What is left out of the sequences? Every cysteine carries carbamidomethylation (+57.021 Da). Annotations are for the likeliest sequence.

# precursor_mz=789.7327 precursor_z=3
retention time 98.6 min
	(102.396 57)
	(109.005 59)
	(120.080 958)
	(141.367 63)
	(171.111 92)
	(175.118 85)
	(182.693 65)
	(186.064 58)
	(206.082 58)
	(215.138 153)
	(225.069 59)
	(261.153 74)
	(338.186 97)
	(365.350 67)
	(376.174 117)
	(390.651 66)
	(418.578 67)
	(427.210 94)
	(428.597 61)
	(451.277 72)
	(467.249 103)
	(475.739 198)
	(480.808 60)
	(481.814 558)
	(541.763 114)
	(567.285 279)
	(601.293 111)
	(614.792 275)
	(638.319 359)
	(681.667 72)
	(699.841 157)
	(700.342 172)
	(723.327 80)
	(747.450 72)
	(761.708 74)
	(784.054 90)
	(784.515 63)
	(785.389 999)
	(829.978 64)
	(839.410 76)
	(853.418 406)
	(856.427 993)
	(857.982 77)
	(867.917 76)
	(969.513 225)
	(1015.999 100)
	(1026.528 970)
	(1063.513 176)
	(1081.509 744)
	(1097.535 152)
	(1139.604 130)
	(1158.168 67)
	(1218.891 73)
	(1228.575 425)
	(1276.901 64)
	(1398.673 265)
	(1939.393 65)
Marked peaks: 175.118 (y1 +R) | 567.285 (y4 +TQY) | 638.319 (y5 +A) | 785.389 (y6 +F) | 856.427 (y7 +A) | 969.513 (y8 +L) | 1026.528 (y9 +G) | 1139.604 (y10 +L) | 853.418 (b7) | 427.210 (b7^2) | 475.739 (b8^2 +P) | 1081.509 (b9 +M) | 1228.575 (b10 +F) | 614.792 (b10^2) | 1398.673 (b12 +LG) | 699.841 (b12^2) | 839.410 (y7-17) | 215.138 (a2) | 784.054 (precursor-17^3) | 171.111 (LG internal) | 120.080 (immonium F) | 700.342 (b12^2 13C)
Candidates:
1. ELPRPEMPMFLGLAFATQYR (very high, 99%)
Protein: Cytosolic endo-beta-N-acetylglucosaminidase (ENGASE, Q8NFI3); Residues: 677-696; Species: Homo sapiens; Precursor neutral mass: 2366.176 Da

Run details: The sample originates from Homo sapiens. Proteins were digested with trypsin. Tandem mass spectra were obtained by HCD.